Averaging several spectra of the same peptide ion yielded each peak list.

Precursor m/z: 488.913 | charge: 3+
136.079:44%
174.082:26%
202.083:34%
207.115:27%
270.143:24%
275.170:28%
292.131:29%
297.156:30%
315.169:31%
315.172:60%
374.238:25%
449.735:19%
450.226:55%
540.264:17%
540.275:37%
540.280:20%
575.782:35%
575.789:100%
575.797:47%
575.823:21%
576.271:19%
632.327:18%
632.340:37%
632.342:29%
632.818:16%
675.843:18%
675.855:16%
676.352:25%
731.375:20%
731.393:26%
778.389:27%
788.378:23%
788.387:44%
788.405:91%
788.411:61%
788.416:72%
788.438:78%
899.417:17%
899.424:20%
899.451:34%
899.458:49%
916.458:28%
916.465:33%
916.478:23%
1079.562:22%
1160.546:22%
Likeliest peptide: NSIAYQGGYHVGAK [99%]
Mods: none
Share of listed intensity explained: 40%
Cleavages seen: 9 of 13
Residues whose order the peaks leave open: G8-H10, G12-K14
Fragment matches:
136.08 → immonium Y
174.08 → a2
202.08 → b2
275.17 → y3
297.16 → b3-H2O
315.17 → b3
374.24 → y4
450.23 → y9-NH3++
540.26 → y10++
575.79 → y11++
632.33 → y12++
632.82 → y12++ M+1
675.84 → y13++
676.35 → y13++ M+1
731.38 → y7
788.41 → y8
899.42 → y9-NH3
916.47 → y9

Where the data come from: Biological source: Zea mays. Ions fragmented via CID.